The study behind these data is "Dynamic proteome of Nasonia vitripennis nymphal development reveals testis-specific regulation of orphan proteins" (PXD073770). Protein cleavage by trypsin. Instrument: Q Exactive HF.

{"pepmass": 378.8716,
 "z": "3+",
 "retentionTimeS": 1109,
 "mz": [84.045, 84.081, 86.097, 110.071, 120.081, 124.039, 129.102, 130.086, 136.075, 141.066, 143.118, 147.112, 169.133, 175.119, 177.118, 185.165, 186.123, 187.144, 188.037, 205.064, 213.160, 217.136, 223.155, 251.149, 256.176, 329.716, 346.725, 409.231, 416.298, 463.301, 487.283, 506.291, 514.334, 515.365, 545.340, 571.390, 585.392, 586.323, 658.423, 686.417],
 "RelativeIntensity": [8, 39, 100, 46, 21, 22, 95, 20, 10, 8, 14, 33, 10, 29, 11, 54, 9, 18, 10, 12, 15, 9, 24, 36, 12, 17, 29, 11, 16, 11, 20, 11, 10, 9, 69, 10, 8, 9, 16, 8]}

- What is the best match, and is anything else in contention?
  GM(ox)IMAKPGSVK (prob. 98%)

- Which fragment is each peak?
  K-NH3 immonium (84.081), L/I immonium (86.097), y1-H2O (129.102), y1-NH3 (130.086), b2-CH4SO (141.066), y1 (147.112), b2 (205.064), y8²⁺ (409.231), y5 (487.283), y7 (686.417)

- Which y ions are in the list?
  y1, y5, y7 and y8.

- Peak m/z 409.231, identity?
  It is y8²⁺ at m/z 409.231: the last 8 residues (MAKPGSVK), charge 2+.